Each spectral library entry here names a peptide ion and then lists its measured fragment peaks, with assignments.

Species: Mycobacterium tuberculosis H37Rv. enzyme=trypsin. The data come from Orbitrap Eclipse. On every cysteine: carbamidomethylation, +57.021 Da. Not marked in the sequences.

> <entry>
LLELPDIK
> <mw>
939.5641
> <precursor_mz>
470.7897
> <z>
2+
m/z  Abundance  Ion
110.0714  0.04
120.0811  0.05
129.1022  0.13  y1-H2O
130.0864  0.07  y1-NH3
136.0764  0.03
143.1178  0.03
147.1131  0.16  y1
157.1334  0.04
158.0925  0.02
159.0918  0.02
173.1296  0.02
175.1193  0.07
181.6587  0.06
183.1501  0.02
185.0911  0.02  internal-PD-CO
185.1649  0.03
187.1442  0.06
197.1291  0.04
199.1807  1.00  a2
199.2025  0.02
200.1402  0.03
201.1246  0.02
213.0874  0.29  internal-PD
215.1394  0.11  internal-LE-CO
225.1237  0.02  internal-LE-H2O
227.1758  0.30  b2
232.1415  0.02
233.1313  0.03
235.1089  0.02
236.6428  0.02  y4²⁺
242.1863  0.06  y2-H2O
243.1344  0.17  internal-LE
244.1658  0.03
260.1973  0.59  y2
283.2025  0.02
298.1764  0.10
326.1718  0.28  internal-LPD
344.1797  0.03
345.2262  0.02
356.2188  0.13  b3
357.2167  0.03  y3-H2O
375.2250  0.06  y3
382.1686  0.02
411.2610  0.03
437.2047  0.07
439.2536  0.04  internal-LPDI
452.2532  0.02
454.2662  0.06  y4-H2O
455.2150  0.09  internal-ELPD
482.2820  0.02
510.2650  0.03
522.2932  0.02
567.3497  0.03  y5-H2O
568.2937  0.11
585.3606  0.28  y5
653.3788  0.02
668.3478  0.04
681.3651  0.08
696.3935  0.20  y6-H2O
714.4040  0.67  y6
751.4070  0.03
781.4274  0.03
804.4062  0.02
827.4869  0.28  y7
Assignment confidence: 0.99

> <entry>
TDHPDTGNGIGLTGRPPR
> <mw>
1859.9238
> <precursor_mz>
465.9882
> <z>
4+
m/z  Abundance  Ion
110.0708  0.09  Imm-H
120.0803  0.04
127.0860  0.04
129.1020  0.07
131.0449  0.06
136.0755  0.04
143.1174  0.11
147.1123  0.04
156.0647  0.06
159.0396  0.07
173.1280  0.12
175.1181  0.17  y1
181.6644  0.07
185.1643  0.23
201.1226  0.05
209.0915  0.07
213.0873  0.04
213.1609  0.07
231.0600  0.04
240.1346  0.04
244.1648  0.24
248.1023  0.07
253.1186  0.04
263.1048  0.11
266.1133  0.09
285.6690  0.04
336.1310  0.06  b3-H2O
342.2009  0.08  y6²⁺
353.1454  0.13
354.1402  0.12  b3
357.2510  0.04
369.2232  0.09  y3
387.6819  0.10
398.7422  0.05  y7²⁺
409.7391  0.04
427.2538  1.00  y8²⁺
461.2452  0.05
473.2819  0.04
482.2103  0.07
483.7960  0.08  y9²⁺
484.2974  0.09  y9²⁺+i
485.2824  0.05
505.2478  0.04
512.3064  0.11  y10²⁺
536.2794  0.04
542.2195  0.05  internal-PDTGNG
565.3233  0.05  y5-NH3
566.2184  0.06  b5
569.3300  0.14  y11²⁺
616.3714  0.06
633.2737  0.06
657.3688  0.07
665.3227  0.04
666.3704  0.10  y6-NH3
674.3813  0.09
677.3004  0.07
717.3950  0.11
718.3888  0.41
724.2874  0.07  b7
730.3986  0.09
746.3699  0.04
772.3862  0.09
895.3528  0.06  b9
971.7569  0.04
Assignment confidence: 0.99

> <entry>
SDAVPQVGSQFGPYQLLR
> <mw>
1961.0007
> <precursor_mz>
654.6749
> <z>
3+
m/z  Abundance  Ion
115.0869  0.03
120.0811  0.14  Imm-F
136.0759  0.04  Imm-Y
143.1185  0.03
155.0817  0.03
159.0918  0.49
170.0602  0.04
175.0721  0.03  a2
175.1196  0.10  y1
181.6569  0.04
198.1237  0.04
203.0667  0.18  b2
226.1194  0.25
233.1289  0.03
233.1655  0.14
261.1606  0.11
274.1045  0.42  b3
288.2044  0.04  y2
324.1353  0.02
325.1882  0.11  internal-VPQ
327.1667  0.04
345.1778  0.07  a4
373.1735  0.04  b4
395.2354  0.07  y6²⁺
401.2881  0.04  y3
402.2201  0.03
423.7466  0.02  y7²⁺
432.2055  0.20
447.2418  0.03
511.2493  0.04
516.7325  0.03
525.2462  0.13
529.3496  0.05  y4
562.2611  0.08
579.2870  0.03
580.2773  0.02  b6-H2O
597.3029  0.05  internal-PQVGSQ
598.2966  0.04
692.4121  0.04  y5
709.3289  0.07
720.3608  0.03
738.3895  0.03  y13-NH3²⁺
744.3698  0.02
757.5014  0.02
766.3513  0.13
778.4109  0.03
778.9103  0.03
787.4188  0.07
789.4631  0.16  y6
795.4296  0.04  y14²⁺
795.9301  0.20
846.4855  0.23  y7
863.4030  1.00
904.4712  0.03
993.5512  0.12  y8
994.5571  0.18
1049.4844  0.11
1121.6099  0.03  y9
1122.6139  0.03  y9+i
1209.6432  0.04
1265.6677  0.08  y11
1266.6689  0.14
1364.7374  0.06  y12
1365.7338  0.13
Assignment confidence: 0.99

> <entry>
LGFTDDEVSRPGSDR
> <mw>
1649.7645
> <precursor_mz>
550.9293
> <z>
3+
m/z  Abundance  Ion
110.0710  0.05
119.0489  0.16
120.0805  0.41  Imm-F
129.1016  0.07
136.0755  0.08
143.1176  0.04  a2
171.1127  0.07  b2
175.1185  0.18  y1
176.1061  0.03
177.1019  0.05
181.6588  0.08
183.1490  0.04
210.0256  0.04
211.1437  0.04
214.0848  0.05
221.1289  0.03  internal-FT-CO
249.1246  0.04  internal-FT
251.1248  0.03
296.1834  0.03
323.1099  0.18
359.2398  0.04
381.1394  0.04
387.6990  0.04  y7²⁺
437.2309  0.10  y8²⁺
444.2403  0.05
501.7531  0.24  y9²⁺
507.2371  0.04
514.2748  0.05
523.3004  0.03
528.7668  0.03
531.2542  0.14  y5
535.2669  0.05
542.2932  0.22
547.3086  0.03
559.2657  0.33  y10²⁺
587.3525  0.10
616.7795  0.39  y11²⁺
645.2883  0.03
648.3525  0.05
658.3019  0.05  y12-H2O²⁺
658.8041  0.05  y12-H2O²⁺+i
667.1722  0.04
667.3032  0.62  y12²⁺
672.2955  0.06
677.3347  0.08
678.8427  0.04
686.4194  0.08
689.3854  0.03
731.8286  0.03  y13-H2O²⁺
740.8373  0.30  y13²⁺
757.3539  0.08  y7-NH3
759.4488  0.04
760.3463  0.11  y14-H2O²⁺
769.3481  1.00  y14²⁺
787.4654  0.07
804.4446  0.04
856.4460  0.03
858.5073  0.07
874.4843  0.11
887.4781  0.06
919.4722  0.03
973.5233  0.04
1160.4910  0.03
1191.5177  0.03
Assignment confidence: 0.99

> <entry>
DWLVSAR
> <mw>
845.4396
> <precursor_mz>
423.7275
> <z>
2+
m/z  Abundance  Ion
110.0709  0.04
120.0805  0.06
125.1069  0.07
129.1017  0.14
130.0647  0.06
130.0857  0.08
132.0804  0.16
142.1225  0.23
143.0448  0.17
143.1169  0.04
147.1125  0.17
152.1066  0.13
158.0920  0.07  y1-NH3
159.0760  0.04  internal-SA
159.0914  0.07  Imm-W
169.1334  0.07
173.1283  0.05
175.1186  0.25  y1
183.1123  0.04
185.1645  0.04
187.0863  0.17
187.1438  0.33
197.1279  0.10
201.1236  0.04
215.1390  0.16
229.1278  0.04  y2-NH3
239.0817  0.04
246.1813  0.12
254.1499  0.08
256.1082  0.08
272.1614  0.10
274.1189  0.72  a2
276.1664  0.07
284.1033  0.17  b2-H2O
284.1978  0.06
302.1136  0.31  b2
316.1620  0.14  y3-NH3
333.1885  0.23  y3
347.2293  0.24
353.2181  0.04
357.2499  0.04
367.2342  0.12
385.2458  0.12
390.2134  0.04
432.2574  0.66  y4
454.2663  0.04
455.2692  0.06
460.3136  0.09
461.3171  0.10
466.3020  0.04
467.3061  0.05
468.2833  0.05
469.2871  0.05
532.2559  0.05
545.3422  1.00  y5
568.3535  0.04
574.3997  0.05
618.3261  0.05
630.4198  0.17
631.4225  0.46
714.4597  0.04
731.4641  0.08
732.4711  0.45
742.4572  0.04
Assignment confidence: 0.90